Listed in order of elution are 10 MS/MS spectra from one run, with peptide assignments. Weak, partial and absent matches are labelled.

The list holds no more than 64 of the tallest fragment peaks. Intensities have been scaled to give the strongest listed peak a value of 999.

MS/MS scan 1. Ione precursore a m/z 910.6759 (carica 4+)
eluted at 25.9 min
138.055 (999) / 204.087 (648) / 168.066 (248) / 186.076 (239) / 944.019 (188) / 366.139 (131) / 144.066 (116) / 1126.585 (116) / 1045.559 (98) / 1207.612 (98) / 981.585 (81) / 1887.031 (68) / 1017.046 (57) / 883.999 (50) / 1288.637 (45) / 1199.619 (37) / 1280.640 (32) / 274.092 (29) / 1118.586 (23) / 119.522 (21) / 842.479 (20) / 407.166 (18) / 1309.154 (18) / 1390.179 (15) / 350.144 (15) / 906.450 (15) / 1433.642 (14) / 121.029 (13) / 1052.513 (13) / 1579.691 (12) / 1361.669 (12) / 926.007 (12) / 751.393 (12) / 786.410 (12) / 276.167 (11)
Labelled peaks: 276.167 (y2 +TR) | 981.585 (b3 +[+304.2071]-K[+304.2071]ED) | 138.055 (oxonium HexNAc fragment) | 144.066 (oxonium HexNAc fragment) | 168.066 (oxonium HexNAc-2H2O) | 186.076 (oxonium HexNAc-H2O) | 204.087 (oxonium HexNAc) | 366.139 (oxonium HexHexNAc) | 751.393 (Y3^3+) | 842.479 (Y0^2+) | 944.019 (Y1^2+) | 1017.046 (Y1+Fuc^2+) | 1045.559 (Y2^2+) | 1118.586 (Y2+Fuc^2+) | 1126.585 (Y3^2+) | 1207.612 (Y4^2+) | 1288.637 (Y5^2+) | 1887.031 (Y1)
Putative IDs:
1. [+304.2071]-K[+304.2071]EDALNETR carrying about 1956 Da of N-glycan of unsettled composition	strong, 90%

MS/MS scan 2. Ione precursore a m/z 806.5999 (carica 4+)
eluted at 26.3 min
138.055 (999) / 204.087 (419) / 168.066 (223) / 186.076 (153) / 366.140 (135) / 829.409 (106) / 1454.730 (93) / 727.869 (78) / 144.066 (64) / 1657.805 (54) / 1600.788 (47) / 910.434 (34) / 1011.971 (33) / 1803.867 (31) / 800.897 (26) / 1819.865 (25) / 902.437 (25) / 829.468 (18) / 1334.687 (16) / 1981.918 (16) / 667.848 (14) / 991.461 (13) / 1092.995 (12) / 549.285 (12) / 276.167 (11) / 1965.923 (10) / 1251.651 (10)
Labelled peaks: 276.167 (y2 +TR) | 549.285 (b2 +[+304.2071]-ED) | 138.055 (oxonium HexNAc fragment) | 144.066 (oxonium HexNAc fragment) | 168.066 (oxonium HexNAc-2H2O) | 186.076 (oxonium HexNAc-H2O) | 204.087 (oxonium HexNAc) | 366.140 (oxonium HexHexNAc) | 727.869 (Y1^2+) | 800.897 (Y1+Fuc^2+) | 829.409 (Y2^2+) | 902.437 (Y2+Fuc^2+) | 910.434 (Y3^2+) | 991.461 (Y4^2+) | 1251.651 (Y0) | 1454.730 (Y1) | 1600.788 (Y1+Fuc) | 1657.805 (Y2) | 1803.867 (Y2+Fuc) | 1819.865 (Y3) | 1981.918 (Y4)
Putative IDs:
1. [+304.2071]-EDALN[+1971.7189]ETR	strong, 90%
Modifications: a TMTpro tag on the N-terminus and an N-glycan of composition HexNAc5Hex5Fuc1 on N5; Precursor mass error: +2.7 ppm; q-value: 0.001

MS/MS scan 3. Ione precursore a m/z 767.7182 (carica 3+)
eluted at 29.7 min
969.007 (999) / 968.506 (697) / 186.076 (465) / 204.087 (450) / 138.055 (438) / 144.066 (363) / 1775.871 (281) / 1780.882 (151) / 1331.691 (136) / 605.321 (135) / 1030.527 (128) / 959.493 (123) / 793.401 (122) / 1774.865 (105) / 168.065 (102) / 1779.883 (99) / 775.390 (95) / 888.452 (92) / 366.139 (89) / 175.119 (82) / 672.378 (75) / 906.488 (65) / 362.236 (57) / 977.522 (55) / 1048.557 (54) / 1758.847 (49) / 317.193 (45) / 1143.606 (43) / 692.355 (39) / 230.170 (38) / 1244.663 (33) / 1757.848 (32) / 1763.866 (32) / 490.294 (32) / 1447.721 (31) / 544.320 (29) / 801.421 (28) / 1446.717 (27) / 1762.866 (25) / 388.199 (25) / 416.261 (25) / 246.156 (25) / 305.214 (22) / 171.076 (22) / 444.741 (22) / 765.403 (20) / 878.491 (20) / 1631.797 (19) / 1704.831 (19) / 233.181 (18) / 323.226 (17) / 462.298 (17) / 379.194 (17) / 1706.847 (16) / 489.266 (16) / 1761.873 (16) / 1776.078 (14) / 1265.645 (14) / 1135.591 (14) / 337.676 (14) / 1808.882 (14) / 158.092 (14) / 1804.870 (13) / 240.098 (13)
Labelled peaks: 175.119 (y1 +R) | 246.156 (y2 +A) | 317.193 (y3 +A) | 416.261 (y4 +V) | 544.320 (y5 +Q) | 672.378 (y6 +Q) | 801.421 (y7 +E) | 888.452 (y8 +S) | 959.493 (y9 +A) | 1030.527 (y10 +A) | 1143.606 (y11 +I) | 1244.663 (y12 +T) | 1331.691 (y13 +S) | 1446.717 (y14 +D) | 362.236 (b1 +[+304.2071]-G) | 490.294 (b2 +Q) | 605.321 (b3 +D) | 692.355 (b4 +S) | 793.401 (b5 +T) | 906.488 (b6 +I) | 977.522 (b7 +A) | 1048.557 (b8 +A) | 1135.591 (b9 +S) | 158.092 (y1-17) | 775.390 (b5-18) | 462.298 (a2) | 765.403 (a5) | 878.491 (a6) | 138.055 (oxonium HexNAc fragment) | 144.066 (oxonium HexNAc fragment) | 168.065 (oxonium HexNAc-2H2O) | 186.076 (oxonium HexNAc-H2O) | 204.087 (oxonium HexNAc) | 366.139 (oxonium HexHexNAc) | 968.506 (Y0^2+) | 305.214 (cleaved tag) | 969.007 (Y0^2+ isotope) | 1447.721 (y14 isotope)
Putative IDs:
1. [+304.2071]-GQDSTIAASEQQVAAR + O-linked sugar of composition HexNAc1Hex1 (+365.132 Da) (site open)	strong, 90%

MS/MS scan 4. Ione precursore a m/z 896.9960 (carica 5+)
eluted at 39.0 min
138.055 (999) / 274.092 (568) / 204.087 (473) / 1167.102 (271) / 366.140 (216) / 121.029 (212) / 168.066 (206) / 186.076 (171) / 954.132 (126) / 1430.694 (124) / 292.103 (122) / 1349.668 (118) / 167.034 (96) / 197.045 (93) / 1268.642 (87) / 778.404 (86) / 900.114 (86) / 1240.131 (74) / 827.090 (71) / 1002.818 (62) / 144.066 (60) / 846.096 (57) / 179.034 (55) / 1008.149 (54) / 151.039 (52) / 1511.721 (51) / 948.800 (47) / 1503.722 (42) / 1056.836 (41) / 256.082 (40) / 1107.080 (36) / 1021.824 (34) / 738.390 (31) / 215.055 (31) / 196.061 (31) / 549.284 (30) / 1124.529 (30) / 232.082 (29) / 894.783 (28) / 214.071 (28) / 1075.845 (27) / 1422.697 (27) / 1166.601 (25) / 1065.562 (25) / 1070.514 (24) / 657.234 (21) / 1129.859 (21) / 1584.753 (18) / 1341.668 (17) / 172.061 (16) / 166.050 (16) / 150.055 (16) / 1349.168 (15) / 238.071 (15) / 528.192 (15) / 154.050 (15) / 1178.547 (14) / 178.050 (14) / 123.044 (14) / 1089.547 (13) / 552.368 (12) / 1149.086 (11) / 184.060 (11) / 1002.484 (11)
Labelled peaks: nothing assigned
Putative IDs: none found

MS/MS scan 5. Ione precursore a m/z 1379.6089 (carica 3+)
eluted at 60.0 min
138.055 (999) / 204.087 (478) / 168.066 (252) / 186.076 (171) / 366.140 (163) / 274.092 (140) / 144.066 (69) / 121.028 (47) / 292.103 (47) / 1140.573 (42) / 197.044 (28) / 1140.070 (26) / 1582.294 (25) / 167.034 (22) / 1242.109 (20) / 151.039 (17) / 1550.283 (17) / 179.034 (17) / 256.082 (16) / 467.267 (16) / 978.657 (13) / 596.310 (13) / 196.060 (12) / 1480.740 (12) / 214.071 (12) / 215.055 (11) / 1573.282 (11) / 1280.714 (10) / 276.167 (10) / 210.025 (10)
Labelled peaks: nothing assigned
Putative IDs: no peptide assigned

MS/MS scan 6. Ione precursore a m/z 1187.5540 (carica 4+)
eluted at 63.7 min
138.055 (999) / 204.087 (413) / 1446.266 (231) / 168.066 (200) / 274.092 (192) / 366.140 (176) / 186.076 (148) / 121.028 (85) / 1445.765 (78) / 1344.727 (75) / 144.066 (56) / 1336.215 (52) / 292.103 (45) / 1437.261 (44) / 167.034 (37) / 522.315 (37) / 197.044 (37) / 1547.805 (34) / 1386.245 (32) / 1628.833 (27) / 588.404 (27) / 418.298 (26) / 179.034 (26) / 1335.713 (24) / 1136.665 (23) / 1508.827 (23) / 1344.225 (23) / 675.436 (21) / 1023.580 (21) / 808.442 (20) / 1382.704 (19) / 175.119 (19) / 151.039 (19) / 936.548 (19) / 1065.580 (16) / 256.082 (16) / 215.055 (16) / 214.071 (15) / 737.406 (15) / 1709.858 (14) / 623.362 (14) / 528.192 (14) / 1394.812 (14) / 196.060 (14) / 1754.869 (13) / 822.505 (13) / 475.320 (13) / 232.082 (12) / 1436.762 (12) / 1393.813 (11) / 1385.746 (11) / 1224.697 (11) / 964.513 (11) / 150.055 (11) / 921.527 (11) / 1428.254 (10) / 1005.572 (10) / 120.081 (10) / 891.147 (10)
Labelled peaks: 175.119 (y1 +R) | 522.315 (y4 +PHL) | 623.362 (y5 +T) | 737.406 (y6 +N) | 808.442 (y7 +A) | 921.527 (y8 +L) | 1065.580 (y10 +GS) | 418.298 (b1 +[+304.2071]-L) | 475.320 (b2 +G) | 588.404 (b3 +L) | 675.436 (b4 +S) | 822.505 (b5 +F) | 936.548 (b6 +N) | 1023.580 (b7 +S) | 1136.665 (b8 +I) | 1393.813 (b11 +SAV) | 1508.827 (b12 +D) | 1005.572 (b7-18) | 138.055 (oxonium HexNAc fragment) | 144.066 (oxonium HexNAc fragment) | 168.066 (oxonium HexNAc-2H2O) | 186.076 (oxonium HexNAc-H2O) | 204.087 (oxonium HexNAc) | 274.092 (oxonium NeuAc-H2O) | 292.103 (oxonium NeuAc) | 366.140 (oxonium HexHexNAc) | 528.192 (oxonium Hex2HexNAc) | 1344.225 (Y0^2+) | 1445.765 (Y1^2+) | 120.081 (imm F) | 1394.812 (b11 isotope) | 1446.266 (Y1^2+ isotope)
Putative IDs:
1. [+304.2071]-LGLSFNSISAVDNGSLANTPHLR plus an N-glycan near 2060 Da; its composition is open	strong, 90%

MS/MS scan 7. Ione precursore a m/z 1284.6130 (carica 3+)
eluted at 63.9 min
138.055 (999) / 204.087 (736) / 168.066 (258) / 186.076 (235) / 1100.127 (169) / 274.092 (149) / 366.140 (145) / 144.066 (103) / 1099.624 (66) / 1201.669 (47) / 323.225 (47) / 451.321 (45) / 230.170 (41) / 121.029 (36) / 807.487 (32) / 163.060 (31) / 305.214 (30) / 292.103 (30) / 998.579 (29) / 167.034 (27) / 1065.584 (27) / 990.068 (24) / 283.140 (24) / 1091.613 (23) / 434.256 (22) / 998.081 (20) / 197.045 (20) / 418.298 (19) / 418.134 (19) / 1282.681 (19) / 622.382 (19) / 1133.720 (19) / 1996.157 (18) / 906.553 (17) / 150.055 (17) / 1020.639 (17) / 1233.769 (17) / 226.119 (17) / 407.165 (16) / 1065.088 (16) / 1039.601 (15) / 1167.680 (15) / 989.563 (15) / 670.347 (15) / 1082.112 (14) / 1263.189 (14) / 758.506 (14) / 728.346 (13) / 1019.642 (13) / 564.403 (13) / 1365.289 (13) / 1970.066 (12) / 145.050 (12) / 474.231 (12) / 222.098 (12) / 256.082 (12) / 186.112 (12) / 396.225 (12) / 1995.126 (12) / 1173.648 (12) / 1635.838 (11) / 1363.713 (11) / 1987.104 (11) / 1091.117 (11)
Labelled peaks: 451.321 (y1 +K[+304.2071]) | 564.403 (y2 +L) | 807.487 (y4 +NE) | 906.553 (y5 +V) | 1019.642 (y6 +L) | 1233.769 (y8 +TL) | 434.256 (b1 +[+304.2071]-E) | 138.055 (oxonium HexNAc fragment) | 144.066 (oxonium HexNAc fragment) | 168.066 (oxonium HexNAc-2H2O) | 186.076 (oxonium HexNAc-H2O) | 204.087 (oxonium HexNAc) | 274.092 (oxonium NeuAc-H2O) | 292.103 (oxonium NeuAc) | 366.140 (oxonium HexHexNAc) | 998.081 (Y0^2+) | 1099.624 (Y1^2+) | 305.214 (cleaved tag) | 998.579 (Y0^2+ isotope) | 1020.639 (y6 isotope) | 1100.127 (Y1^2+ isotope)
Putative IDs:
1. [+304.2071]-EVNDTLLVNELK[+304.2071] with an N-glycan of about 1857 Da, composition not settled	strong, 90%

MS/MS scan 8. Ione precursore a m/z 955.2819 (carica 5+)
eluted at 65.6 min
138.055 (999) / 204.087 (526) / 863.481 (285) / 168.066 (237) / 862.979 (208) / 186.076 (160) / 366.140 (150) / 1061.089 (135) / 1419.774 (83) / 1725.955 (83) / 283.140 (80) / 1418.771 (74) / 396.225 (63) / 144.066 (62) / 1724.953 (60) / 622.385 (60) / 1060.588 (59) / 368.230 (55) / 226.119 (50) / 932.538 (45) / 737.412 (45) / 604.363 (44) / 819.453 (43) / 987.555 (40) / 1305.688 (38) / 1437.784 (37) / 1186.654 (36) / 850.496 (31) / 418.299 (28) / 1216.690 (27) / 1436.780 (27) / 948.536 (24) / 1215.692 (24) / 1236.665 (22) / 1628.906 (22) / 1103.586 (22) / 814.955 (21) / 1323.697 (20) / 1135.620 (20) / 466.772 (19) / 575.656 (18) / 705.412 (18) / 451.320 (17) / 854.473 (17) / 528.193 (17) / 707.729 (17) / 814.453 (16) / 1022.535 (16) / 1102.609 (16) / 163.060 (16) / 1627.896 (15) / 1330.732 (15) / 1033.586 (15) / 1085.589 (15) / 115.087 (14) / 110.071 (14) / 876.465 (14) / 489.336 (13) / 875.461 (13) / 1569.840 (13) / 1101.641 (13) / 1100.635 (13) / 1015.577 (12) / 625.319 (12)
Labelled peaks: nothing assigned
Putative IDs: no confident match

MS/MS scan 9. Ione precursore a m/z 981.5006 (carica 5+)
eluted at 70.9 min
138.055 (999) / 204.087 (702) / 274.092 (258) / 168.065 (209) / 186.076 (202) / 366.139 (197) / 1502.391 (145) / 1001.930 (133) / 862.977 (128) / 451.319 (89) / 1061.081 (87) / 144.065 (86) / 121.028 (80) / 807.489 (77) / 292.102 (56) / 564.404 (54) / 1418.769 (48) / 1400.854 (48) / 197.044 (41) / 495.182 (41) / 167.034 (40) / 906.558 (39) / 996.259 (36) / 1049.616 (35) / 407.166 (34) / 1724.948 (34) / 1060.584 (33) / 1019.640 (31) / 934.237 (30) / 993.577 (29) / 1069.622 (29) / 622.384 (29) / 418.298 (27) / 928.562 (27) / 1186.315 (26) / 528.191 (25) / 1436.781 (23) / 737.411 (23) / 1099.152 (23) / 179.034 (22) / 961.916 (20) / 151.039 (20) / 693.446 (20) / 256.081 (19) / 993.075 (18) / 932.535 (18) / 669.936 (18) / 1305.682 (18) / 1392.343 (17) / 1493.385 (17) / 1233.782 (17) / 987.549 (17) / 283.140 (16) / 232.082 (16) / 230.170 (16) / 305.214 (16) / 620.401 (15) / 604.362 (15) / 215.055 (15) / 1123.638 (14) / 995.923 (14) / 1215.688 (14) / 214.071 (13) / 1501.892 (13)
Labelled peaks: 451.319 (y1 +K[+304.2071]) | 564.404 (y2 +L) | 693.446 (y3 +E) | 807.489 (y4 +N) | 906.558 (y5 +V) | 1019.640 (y6 +L) | 1233.782 (y8 +TL) | 418.298 (b1 +[+304.2071]-I) | 620.401 (b5^2+) | 669.936 (b6^2+ +V) | 138.055 (oxonium HexNAc fragment) | 144.065 (oxonium HexNAc fragment) | 168.065 (oxonium HexNAc-2H2O) | 186.076 (oxonium HexNAc-H2O) | 204.087 (oxonium HexNAc) | 274.092 (oxonium NeuAc-H2O) | 292.102 (oxonium NeuAc) | 366.139 (oxonium HexHexNAc) | 528.191 (oxonium Hex2HexNAc) | 934.237 (Y0^3+) | 1001.930 (Y1^3+) | 1069.622 (Y2^3+) | 1123.638 (Y3^3+) | 1400.854 (Y0^2+) | 1502.391 (Y1^2+) | 305.214 (cleaved tag)
Putative IDs:
1. [+304.2071]-IFLK[+304.2071]EVN[+2100.7615]DTLLVNELK[+304.2071] via the M+2 peak	strong, 90%
Modifications: a TMTpro tag on the N-terminus, a TMTpro tag on K4, an N-glycan of composition HexNAc5Hex4Fuc1NeuAc1 on N7 and a TMTpro tag on K16; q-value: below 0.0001

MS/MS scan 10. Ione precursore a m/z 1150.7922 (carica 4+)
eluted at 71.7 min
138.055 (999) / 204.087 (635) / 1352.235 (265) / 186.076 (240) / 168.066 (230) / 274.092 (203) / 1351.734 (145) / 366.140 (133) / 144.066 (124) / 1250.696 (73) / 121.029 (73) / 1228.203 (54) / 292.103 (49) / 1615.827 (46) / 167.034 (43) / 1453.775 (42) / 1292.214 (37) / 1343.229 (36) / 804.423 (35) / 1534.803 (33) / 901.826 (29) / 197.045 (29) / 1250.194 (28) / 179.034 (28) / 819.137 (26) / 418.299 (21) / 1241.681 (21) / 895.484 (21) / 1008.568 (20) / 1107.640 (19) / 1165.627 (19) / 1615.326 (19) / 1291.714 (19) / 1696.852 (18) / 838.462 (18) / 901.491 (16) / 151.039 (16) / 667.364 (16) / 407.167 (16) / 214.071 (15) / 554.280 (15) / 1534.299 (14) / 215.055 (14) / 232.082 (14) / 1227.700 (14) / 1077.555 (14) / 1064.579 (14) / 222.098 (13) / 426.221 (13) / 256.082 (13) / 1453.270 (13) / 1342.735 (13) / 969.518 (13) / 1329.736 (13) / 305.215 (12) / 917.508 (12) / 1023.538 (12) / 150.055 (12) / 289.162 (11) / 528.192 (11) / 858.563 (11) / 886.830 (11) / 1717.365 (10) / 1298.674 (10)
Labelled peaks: 289.162 (y2 +NR) | 426.221 (y3 +H) | 554.280 (y4 +Q) | 667.364 (y5 +L) | 804.423 (y6 +H) | 917.508 (y7 +I) | 1064.579 (y8 +F) | 1165.627 (y9 +T) | 969.518 (y16^2+) | 418.299 (b1 +[+304.2071]-L) | 838.462 (b5) | 895.484 (b6 +G) | 1008.568 (b7 +L) | 1107.640 (b8 +V) | 138.055 (oxonium HexNAc fragment) | 144.066 (oxonium HexNAc fragment) | 168.066 (oxonium HexNAc-2H2O) | 186.076 (oxonium HexNAc-H2O) | 204.087 (oxonium HexNAc) | 274.092 (oxonium NeuAc-H2O) | 292.103 (oxonium NeuAc) | 366.140 (oxonium HexHexNAc) | 528.192 (oxonium Hex2HexNAc) | 901.491 (Y1^3+) | 1250.194 (Y0^2+) | 1351.734 (Y1^2+) | 1453.270 (Y2^2+) | 1534.299 (Y3^2+) | 1615.326 (Y4^2+) | 305.215 (cleaved tag) | 901.826 (Y1^3+ isotope) | 1250.696 (Y0^2+ isotope) | 1352.235 (Y1^2+ isotope) | 1453.775 (Y2^2+ isotope) | 1534.803 (Y3^2+ isotope) | 1615.827 (Y4^2+ isotope)
Putative IDs:
1. [+304.2071]-LGSFEGLVNLTFIHLQHNR, glycosylated (about 2101 Da of glycan, composition uncertain)	strong, 90%

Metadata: Taxon: Homo sapiens. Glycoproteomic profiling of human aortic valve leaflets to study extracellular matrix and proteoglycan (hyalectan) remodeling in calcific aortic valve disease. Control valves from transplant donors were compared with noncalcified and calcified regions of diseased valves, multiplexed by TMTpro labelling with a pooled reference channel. The peptides come from proteins digested with trypsin. The measurements used Orbitrap Ascend as the mass spectrometer and HCD for fragmentation.